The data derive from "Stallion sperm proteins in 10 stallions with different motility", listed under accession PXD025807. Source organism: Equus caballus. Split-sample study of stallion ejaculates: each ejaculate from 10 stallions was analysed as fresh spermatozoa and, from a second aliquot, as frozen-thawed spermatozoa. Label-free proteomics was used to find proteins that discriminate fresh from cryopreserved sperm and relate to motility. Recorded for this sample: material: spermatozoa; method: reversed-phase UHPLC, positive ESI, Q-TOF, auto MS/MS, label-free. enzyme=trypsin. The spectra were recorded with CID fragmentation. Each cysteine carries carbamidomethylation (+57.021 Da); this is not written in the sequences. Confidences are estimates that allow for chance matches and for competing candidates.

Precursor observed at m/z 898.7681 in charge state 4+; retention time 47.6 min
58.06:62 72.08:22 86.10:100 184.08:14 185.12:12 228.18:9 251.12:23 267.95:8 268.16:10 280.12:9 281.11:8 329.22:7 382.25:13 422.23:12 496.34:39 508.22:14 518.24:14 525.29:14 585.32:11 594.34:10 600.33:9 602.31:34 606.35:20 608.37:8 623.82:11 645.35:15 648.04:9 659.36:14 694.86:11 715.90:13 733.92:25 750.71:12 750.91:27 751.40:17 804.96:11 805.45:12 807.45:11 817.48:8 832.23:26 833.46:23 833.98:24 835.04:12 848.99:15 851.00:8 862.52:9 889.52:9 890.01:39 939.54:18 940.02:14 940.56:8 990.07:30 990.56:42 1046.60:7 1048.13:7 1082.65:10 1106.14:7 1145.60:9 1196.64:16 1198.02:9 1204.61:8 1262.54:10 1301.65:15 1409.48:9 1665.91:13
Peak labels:
| m/z | ion |
|---|---|
| 86.10 | immonium L/I |
| 990.56 | y18 2+ isotope |
| 890.01 | y16 2+ |
| 602.31 | b11 2+ |
| 990.07 | y18 2+ |
| 750.91 | b14 2+ |
| 833.46 | y15 2+ |
| 251.12 | a2 |
| 72.08 | immonium V |
| 939.54 | y17 2+ |
| 1196.64 | y10 |
| 1665.91 | y15 |
| 805.45 | y14 2+ isotope |
| 807.45 | b15 2+ |
| 804.96 | y14 2+ |
| 1198.02 | p 3+ |
| 1046.60 | y19 2+ |
| 329.22 | int. LKS |
ID: MFGVSLRDPSLLLAITVIGVTVLLFTLKSMNSR
Confidence: 0.90
Theoretical neutral mass: 3591.0296 Da
Error: +3.8 ppm
From protein: NADH-cytochrome b5 reductase (CYB5R2, A0A9L0TM57)
Species: Equus caballus
Residues whose order the peaks leave open: M1-L11, L12-A14, V20-L23, L24-R33